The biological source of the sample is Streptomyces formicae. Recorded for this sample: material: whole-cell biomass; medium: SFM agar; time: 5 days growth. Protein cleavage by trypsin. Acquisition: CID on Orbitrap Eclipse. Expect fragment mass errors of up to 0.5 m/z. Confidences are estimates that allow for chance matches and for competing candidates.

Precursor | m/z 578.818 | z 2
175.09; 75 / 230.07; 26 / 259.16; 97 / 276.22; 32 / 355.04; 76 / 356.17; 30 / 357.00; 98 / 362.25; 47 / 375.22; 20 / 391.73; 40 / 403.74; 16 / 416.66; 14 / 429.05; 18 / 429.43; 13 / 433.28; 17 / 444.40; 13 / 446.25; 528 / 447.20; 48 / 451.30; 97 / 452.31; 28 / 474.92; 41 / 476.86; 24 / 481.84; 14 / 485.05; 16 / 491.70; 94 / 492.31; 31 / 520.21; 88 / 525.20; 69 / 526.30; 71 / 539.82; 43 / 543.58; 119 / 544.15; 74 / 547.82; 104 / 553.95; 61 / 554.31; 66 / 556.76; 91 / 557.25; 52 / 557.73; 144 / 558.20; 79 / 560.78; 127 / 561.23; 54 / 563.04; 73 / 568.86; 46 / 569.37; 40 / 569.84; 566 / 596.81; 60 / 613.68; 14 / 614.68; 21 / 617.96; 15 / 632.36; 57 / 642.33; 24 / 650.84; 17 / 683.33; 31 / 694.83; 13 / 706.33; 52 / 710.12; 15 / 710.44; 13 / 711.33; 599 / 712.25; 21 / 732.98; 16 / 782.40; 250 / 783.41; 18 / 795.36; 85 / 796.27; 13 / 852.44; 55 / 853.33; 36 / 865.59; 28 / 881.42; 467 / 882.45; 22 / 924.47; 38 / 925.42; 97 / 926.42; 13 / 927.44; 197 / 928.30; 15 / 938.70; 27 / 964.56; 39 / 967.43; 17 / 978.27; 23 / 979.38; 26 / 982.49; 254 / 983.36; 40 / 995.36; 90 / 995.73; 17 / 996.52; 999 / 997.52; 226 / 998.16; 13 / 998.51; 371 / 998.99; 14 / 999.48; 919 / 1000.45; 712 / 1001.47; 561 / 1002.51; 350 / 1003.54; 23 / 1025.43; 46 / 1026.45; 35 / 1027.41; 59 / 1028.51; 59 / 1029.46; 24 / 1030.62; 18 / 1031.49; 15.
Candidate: (+304.21)-GYGEAVTR, probability 0.99
PTMs: a TMTpro tag on the N-terminus
Elemental formula: C44[13C]7H82N12[15N]2O16
Calculated mass: 1155.6209 Da
Cleavages seen: 6 of 7
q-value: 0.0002
Protein's organism: Streptomyces formicae
Precursor neutral mass: 1155.621 Da
Fragment annotation: 175.09 is y1; 276.22 is y2; 375.22 is y3; 446.25 is y4; 632.36 is y6; 795.36 is y7; 362.25 is b1; 525.20 is b2; 711.33 is b4; 782.40 is b5; 881.42 is b6; 982.49 is b7; 259.16 is y2-17; 557.25 is y5-18; 964.56 is b7-18; 554.31 is a3; 683.33 is a4; 569.84 is precursor-18^2+; 447.20 is y4 isotope; 712.25 is b4 isotope; 783.41 is b5 isotope; 796.27 is y7 isotope; 882.45 is b6 isotope; 983.36 is b7 isotope